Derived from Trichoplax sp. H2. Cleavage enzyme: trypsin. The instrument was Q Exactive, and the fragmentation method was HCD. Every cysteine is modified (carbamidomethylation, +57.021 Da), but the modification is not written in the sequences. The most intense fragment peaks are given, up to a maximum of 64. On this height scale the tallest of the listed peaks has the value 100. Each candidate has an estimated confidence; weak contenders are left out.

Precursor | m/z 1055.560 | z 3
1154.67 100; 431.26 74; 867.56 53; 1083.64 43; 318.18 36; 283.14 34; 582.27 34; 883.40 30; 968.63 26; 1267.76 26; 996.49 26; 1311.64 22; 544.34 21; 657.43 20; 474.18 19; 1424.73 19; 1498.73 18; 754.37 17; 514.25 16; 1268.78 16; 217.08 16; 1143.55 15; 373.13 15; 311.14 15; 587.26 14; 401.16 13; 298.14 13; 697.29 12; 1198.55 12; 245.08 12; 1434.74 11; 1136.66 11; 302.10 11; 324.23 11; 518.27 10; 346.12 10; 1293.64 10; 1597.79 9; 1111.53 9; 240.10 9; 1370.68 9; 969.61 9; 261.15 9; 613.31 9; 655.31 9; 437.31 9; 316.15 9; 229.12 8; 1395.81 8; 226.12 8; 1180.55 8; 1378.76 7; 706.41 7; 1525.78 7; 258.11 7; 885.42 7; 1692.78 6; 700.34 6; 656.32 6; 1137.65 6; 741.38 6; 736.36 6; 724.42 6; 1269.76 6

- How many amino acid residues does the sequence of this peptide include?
  A total of 28 residues.

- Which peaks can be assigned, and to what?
  261.15 [y2 +NK], 318.18 [y3 +G], 431.26 [y4 +L], 544.34 [y5 +I], 657.43 [y6 +L], 867.56 [y8 +PI], 1083.64 [y10 +DT], 1154.67 [y11 +A], 1267.76 [y12 +I], 1395.81 [y13 +Q], 311.14 [b2 +FY], 655.31 [b5 +ESK], 754.37 [b6 +V], 883.40 [b7 +E], 996.49 [b8 +L], 1111.53 [b9 +D], 1198.55 [b10 +S], 1311.64 [b11 +L], 656.32 [b11++], 1424.73 [b12 +L], 1525.78 [b13 +T], 885.42 [b15++ +DE], 1136.66 [y11-H2O], 1137.65 [y11-NH3], 736.36 [b6-H2O], 1180.55 [b10-H2O], 1293.64 [b11-H2O], 283.14 [a2], 217.08 [ES internal], 229.12 [VE internal], 240.10 [EQ-H2O internal], 245.08 [DE internal], 258.11 [EQ internal], 298.14 [LDS-H2O internal], 316.15 [LDS internal], 324.23 [PIL internal], 346.12 [TDE internal], 373.13 [DEQ internal], 437.31 [PILI internal], 474.18 [TDEQ internal]

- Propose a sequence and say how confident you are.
  FYESKVELDSLLTDEQIADTPILILGNK
Probability correct: 0.99